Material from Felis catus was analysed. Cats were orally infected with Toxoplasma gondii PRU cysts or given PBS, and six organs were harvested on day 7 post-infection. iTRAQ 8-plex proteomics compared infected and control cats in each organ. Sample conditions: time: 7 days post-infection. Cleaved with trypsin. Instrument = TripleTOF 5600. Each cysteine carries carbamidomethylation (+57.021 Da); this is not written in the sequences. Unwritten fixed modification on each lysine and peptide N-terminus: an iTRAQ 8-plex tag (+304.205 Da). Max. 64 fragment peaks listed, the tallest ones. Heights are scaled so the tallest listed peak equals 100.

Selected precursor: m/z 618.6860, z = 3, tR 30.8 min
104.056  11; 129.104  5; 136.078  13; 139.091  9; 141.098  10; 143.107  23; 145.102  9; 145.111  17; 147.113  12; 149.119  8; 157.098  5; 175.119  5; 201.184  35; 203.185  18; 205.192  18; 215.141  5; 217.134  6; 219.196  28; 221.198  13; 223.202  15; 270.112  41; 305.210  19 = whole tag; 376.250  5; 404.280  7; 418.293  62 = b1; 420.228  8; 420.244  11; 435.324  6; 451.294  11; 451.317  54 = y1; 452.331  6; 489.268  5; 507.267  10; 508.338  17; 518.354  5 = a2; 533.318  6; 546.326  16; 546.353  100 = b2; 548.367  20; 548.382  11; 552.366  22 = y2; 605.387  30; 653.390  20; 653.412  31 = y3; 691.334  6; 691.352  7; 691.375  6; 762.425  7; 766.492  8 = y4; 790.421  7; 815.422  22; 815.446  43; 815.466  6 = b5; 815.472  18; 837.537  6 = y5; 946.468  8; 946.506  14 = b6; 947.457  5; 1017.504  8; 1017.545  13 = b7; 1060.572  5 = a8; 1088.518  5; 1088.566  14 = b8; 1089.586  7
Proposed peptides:
- LQPGDMAAITTK (99%)
Molecular formula: C67[13C]14H140N20[15N]2O24S; Mass error: -9.7 ppm; Matched intensity: 36%; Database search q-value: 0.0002; Protein: Ski2 like RNA helicase (SKIV2L, A0ABI7YWR9); Location: 920-931; Taxon: Felis catus; Neutral mass: 1853.036 Da